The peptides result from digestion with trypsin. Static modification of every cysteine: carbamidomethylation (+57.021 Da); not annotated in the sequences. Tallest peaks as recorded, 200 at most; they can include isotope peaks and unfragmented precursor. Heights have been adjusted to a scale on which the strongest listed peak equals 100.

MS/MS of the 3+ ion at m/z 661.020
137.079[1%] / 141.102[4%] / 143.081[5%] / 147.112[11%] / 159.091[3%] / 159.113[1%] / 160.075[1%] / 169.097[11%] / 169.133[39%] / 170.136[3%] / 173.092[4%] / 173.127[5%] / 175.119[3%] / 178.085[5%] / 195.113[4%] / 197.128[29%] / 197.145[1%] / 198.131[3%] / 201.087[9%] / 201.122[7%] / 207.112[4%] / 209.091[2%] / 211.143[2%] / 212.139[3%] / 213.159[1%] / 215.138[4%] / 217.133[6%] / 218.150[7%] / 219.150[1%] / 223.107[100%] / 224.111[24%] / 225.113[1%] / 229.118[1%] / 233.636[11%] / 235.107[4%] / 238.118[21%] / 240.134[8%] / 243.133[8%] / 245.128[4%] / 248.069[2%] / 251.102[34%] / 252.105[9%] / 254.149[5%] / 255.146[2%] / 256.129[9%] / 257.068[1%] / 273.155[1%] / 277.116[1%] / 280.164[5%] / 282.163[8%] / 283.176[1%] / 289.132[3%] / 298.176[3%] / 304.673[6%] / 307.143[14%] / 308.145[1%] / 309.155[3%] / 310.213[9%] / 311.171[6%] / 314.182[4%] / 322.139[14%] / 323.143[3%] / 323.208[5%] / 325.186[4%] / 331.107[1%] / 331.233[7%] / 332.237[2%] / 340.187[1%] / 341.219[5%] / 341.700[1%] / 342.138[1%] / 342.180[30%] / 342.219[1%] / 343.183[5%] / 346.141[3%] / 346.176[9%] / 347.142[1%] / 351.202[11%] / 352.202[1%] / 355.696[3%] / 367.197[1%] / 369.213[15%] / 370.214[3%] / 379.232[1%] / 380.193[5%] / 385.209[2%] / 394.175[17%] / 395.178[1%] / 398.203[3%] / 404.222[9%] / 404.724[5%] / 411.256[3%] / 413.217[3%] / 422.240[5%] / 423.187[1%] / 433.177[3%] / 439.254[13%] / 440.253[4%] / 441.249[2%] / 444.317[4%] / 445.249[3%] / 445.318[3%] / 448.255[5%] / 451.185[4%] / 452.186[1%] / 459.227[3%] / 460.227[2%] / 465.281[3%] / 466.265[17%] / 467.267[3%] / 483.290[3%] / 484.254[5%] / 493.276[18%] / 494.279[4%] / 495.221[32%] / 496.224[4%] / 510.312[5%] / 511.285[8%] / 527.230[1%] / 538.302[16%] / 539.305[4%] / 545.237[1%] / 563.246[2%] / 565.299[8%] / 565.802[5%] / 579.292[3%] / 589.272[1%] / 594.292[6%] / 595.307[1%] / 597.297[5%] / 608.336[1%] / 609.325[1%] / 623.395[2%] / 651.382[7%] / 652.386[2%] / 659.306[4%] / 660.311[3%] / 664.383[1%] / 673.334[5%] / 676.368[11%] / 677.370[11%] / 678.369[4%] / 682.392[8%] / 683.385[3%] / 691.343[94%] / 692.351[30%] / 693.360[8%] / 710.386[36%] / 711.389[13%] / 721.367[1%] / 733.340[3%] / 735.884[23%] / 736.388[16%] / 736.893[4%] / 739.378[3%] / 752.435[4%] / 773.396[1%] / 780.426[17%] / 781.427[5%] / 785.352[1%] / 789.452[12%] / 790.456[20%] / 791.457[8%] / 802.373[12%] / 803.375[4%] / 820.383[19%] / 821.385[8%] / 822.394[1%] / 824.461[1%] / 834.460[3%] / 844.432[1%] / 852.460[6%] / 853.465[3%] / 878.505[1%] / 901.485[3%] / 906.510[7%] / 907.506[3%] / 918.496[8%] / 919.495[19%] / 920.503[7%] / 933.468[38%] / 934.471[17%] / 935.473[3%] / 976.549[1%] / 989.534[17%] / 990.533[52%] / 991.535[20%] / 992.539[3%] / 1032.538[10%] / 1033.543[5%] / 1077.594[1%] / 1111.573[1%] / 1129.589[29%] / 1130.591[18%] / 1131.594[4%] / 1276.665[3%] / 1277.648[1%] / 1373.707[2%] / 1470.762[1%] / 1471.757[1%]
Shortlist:
1) AAPASIPPFPVLEPVTSCK, confident, 99%
Elemental formula: C91H145N21O26S | Theoretical neutral mass: 1980.0390 Da | Explained intensity: 45% | Bonds covered: 17 of 18 | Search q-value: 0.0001 | Precursor neutral mass: 1980.038 Da | Residues the ladder does not order: none
Identified fragments:
147.112  y1
307.143  y2
394.175  y3
495.221  y4
594.292  y5
691.343  y6
346.176  y6^2
820.383  y7
933.468  y8
1032.538  y9
1129.589  y10
565.299  y10^2
1276.665  y11
1373.707  y12
1470.762  y13
735.884  y13^2
143.081  b2
240.134  b3
311.171  b4
398.203  b5
511.285  b6
608.336  b7
852.460  b9
289.132  y5-NH3^2
673.334  y6-H2O
802.373  y7-H2O
1111.573  y10-H2O
380.193  b5-H2O
493.276  b6-H2O
212.139  a3
283.176  a4
483.290  a6
824.461  a9
238.118  internal-PAS-H2O
256.129  internal-PAS
280.164  internal-SIP-H2O
298.176  internal-SIP
310.213  internal-PVL
340.187  internal-LEP
342.180  internal-PPF
369.213  internal-PASI
385.209  internal-PVTS
439.254  internal-PVLE
441.249  internal-PFPV
466.265  internal-PASIP
538.302  internal-PPFPV
545.237  internal-PVTSC
651.382  internal-PPFPVL
308.145  y2 isotope
343.183  internal-PPF isotope
370.214  internal-PASI isotope
395.178  y3 isotope
440.253  internal-PVLE isotope
467.267  internal-PASIP isotope
494.279  b6-H2O isotope
496.224  y4 isotope
539.305  internal-PPFPV isotope
565.802  y10^2 isotope
652.386  internal-PPFPVL isotope
692.351  y6 isotope
693.360  y6 2nd isotope
736.388  y13^2 isotope
736.893  y13^2 2nd isotope
803.375  y7-H2O isotope
821.385  y7 isotope
822.394  y7 2nd isotope
853.465  b9 isotope
934.471  y8 isotope
935.473  y8 2nd isotope
1033.543  y9 isotope
1130.591  y10 isotope
1131.594  y10 2nd isotope
1471.757  y13 isotope